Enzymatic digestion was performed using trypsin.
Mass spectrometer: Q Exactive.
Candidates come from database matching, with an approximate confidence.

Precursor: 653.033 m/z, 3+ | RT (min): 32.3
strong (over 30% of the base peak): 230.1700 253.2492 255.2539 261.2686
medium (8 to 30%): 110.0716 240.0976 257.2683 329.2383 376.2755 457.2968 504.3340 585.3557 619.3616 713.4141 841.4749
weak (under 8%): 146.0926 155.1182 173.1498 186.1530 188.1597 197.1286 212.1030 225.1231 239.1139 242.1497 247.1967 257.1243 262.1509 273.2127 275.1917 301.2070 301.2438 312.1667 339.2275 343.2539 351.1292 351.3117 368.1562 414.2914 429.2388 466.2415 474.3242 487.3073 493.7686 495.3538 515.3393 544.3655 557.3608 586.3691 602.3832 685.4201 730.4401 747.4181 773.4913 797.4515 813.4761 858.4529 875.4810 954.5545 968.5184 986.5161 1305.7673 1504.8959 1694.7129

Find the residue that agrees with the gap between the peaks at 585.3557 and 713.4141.
That is a gap of 128.0584, so it matches glutamine (Q) (residue mass 128.0586).

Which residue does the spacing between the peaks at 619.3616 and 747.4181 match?
The gap amounts to 128.0565; the matching residue is glutamine (Q) at residue mass 128.0586.

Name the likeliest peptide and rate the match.
1) [TMT6plex]-VQQQQLQQQDQK[TMT6plex], 0.99

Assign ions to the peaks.
230.1700 cleaved tag; 301.2438 a1+; 329.2383 b1+; 376.2755 y1+; 429.2388 y5-H2O++; 457.2968 b2+; 487.3073 y2-NH3+; 504.3340 y2+; 557.3608 a3+; 585.3557 b3+; 619.3616 y3+; 685.4201 a4+; 713.4141 b4+; 747.4181 y4+; 813.4761 a5+; 841.4749 b5+; 858.4529 y5-NH3+; 875.4810 y5+; 954.5545 b6+; 986.5161 y6-NH3+

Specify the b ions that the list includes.
b1, b2, b3, b4, b5 and b6.